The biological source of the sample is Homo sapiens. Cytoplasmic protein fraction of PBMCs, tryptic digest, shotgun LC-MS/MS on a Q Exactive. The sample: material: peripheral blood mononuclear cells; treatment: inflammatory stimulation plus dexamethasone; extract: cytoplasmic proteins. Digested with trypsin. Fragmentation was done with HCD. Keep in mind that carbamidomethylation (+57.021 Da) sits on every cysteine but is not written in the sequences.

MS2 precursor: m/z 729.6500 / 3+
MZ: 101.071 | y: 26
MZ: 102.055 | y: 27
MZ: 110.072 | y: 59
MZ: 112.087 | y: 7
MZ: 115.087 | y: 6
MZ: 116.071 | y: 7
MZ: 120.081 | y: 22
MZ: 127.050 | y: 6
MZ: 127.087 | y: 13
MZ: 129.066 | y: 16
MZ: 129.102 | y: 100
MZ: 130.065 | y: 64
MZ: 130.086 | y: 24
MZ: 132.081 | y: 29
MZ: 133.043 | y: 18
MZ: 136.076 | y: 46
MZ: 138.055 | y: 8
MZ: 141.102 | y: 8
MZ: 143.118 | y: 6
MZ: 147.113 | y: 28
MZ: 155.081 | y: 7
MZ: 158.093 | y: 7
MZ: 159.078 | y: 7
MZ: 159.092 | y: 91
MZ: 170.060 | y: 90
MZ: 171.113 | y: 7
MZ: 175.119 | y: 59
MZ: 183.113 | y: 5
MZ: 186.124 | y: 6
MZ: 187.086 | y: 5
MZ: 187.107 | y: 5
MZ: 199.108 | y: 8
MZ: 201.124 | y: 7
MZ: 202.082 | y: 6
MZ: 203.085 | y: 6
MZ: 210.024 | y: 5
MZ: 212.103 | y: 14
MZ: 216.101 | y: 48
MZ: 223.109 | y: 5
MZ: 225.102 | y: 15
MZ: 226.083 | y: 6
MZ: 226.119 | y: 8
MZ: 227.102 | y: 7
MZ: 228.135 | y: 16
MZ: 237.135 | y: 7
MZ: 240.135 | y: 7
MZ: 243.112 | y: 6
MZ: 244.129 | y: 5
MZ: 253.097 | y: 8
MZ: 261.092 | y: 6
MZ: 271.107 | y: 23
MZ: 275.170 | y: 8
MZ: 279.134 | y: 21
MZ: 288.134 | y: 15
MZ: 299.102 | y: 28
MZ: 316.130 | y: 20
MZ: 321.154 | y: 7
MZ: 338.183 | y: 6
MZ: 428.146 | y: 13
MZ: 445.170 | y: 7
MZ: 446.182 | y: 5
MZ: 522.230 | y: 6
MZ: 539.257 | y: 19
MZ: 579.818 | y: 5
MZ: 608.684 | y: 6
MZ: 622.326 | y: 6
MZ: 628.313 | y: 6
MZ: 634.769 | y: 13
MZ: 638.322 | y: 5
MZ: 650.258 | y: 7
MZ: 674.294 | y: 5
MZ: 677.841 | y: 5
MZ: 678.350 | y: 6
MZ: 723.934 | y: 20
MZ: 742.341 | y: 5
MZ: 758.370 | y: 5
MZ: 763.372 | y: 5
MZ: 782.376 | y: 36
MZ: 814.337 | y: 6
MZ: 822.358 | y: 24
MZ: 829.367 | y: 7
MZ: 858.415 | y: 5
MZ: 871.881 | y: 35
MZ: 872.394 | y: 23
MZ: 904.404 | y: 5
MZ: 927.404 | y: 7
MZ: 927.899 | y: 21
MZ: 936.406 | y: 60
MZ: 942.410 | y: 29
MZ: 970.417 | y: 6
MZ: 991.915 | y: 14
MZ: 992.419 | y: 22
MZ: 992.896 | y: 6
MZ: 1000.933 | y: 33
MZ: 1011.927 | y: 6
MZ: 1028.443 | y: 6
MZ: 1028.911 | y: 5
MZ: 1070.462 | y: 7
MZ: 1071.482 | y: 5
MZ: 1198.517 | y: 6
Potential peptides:
- WEEVCREQQCGSVNSYR, probability 99%
Modifications: only the fixed ones; Formula: C89H135N29O32S2; Calculated mass: 2185.9269 Da; Share of listed intensity explained: 42%; Cleavages seen: 13 of 16; Source protein: T-cell surface glycoprotein CD5 (CD5, P06127); Residues: 312-328
Assignments: 101.071 = immonium Q, 102.055 = immonium E, 112.087 = immonium R-NH3, 133.043 = immonium C(cam), 136.076 = immonium Y, 158.093 = y1-NH3, 159.092 = immonium W, 175.119 = y1, 226.119 = GSV-H2O internal, 244.129 = GSV internal, 288.134 = a2, 316.130 = b2, 321.154 = y2-NH3, 338.183 = y2, 445.170 = b3, 446.182 = CRE internal, 522.230 = y4-NH3, 539.257 = y4, 638.322 = y5, 742.341 = y12 2+, 782.376 = y7, 822.358 = y13 2+, 871.881 = y14 2+, 927.404 = y15-H2O 2+, 927.899 = y15-NH3 2+, 936.406 = y15 2+, 942.410 = y8, 991.915 = y16-H2O 2+, 992.419 = y16-NH3 2+, 1000.933 = y16 2+, 1070.462 = y9, 1198.517 = y10